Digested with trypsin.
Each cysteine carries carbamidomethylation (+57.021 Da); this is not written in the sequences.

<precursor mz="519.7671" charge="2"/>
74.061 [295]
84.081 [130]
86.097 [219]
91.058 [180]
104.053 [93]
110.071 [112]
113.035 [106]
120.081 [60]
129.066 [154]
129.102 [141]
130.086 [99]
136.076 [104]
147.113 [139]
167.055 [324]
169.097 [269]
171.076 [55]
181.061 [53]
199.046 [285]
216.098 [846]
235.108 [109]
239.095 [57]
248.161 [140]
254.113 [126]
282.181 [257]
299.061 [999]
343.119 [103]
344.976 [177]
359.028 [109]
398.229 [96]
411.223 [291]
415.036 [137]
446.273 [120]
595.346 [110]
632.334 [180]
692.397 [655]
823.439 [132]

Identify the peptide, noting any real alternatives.
1) TNMPAIYTK | 99%

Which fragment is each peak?
74.061 → a1
84.081 → imm K-NH3
86.097 → imm L/I
104.053 → imm M
129.102 → y1-H2O
130.086 → y1-NH3
136.076 → imm Y
147.113 → y1
169.097 → int. PA
216.098 → b2
248.161 → y2
282.181 → int. PAI
411.223 → y3
595.346 → y5
692.397 → y6
823.439 → y7

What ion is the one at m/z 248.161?
What appears at m/z 248.161 is y2, namely the last 2 residues (TK), charge 1+.

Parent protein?
Glandular kallikrein-7, submandibular/renal (Klk7, P36373), residues 237 to 245; the same sequence is also encoded elsewhere (other genes: 1).